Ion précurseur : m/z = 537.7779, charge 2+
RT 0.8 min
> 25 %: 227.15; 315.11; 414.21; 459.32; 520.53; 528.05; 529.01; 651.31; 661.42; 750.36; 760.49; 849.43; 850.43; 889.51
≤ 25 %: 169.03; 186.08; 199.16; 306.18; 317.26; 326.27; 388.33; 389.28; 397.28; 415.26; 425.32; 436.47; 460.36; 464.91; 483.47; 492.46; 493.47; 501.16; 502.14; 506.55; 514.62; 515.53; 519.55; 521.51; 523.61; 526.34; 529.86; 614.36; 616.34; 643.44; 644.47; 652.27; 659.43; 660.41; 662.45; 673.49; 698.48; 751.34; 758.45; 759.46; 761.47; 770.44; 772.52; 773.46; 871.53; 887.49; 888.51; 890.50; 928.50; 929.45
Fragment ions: 169.03 (b2-NH3+); 186.08 (b2+); 315.11 (b3+); 317.26 (y3+); 388.33 (y4+); 397.28 (b4-NH3+); 414.21 (b4+); 415.26 (b4+ M+1); 459.32 (y5+); 460.36 (y5+ M+1); 616.34 (b5+); 661.42 (y6+); 662.45 (y6+ M+1); 758.45 (b7+); 759.46 (b7+ M+1); 760.49 (y7+); 761.47 (y7+ M+1); 871.53 (y8-H2O+); 889.51 (y8+); 890.50 (y8+ M+1); 928.50 (b9+); 929.45 (b9+ M+1)
Best candidate: NAEVW(+15.99)AAGLK
P(correct): 90%
Modifications: oxidation on W5
Theoretical neutral mass: 1073.5506 Da
Explained intensity: 38%
Cleavages seen: 7 of 9
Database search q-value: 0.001
Residues the ladder does not order: N1-A2, G8-L9

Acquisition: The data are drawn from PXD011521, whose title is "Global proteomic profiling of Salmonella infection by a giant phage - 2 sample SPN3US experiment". Protease for the digest: trypsin. Spectrometer: LTQ Orbitrap Velos. Fragment tolerance: 0.5 m/z.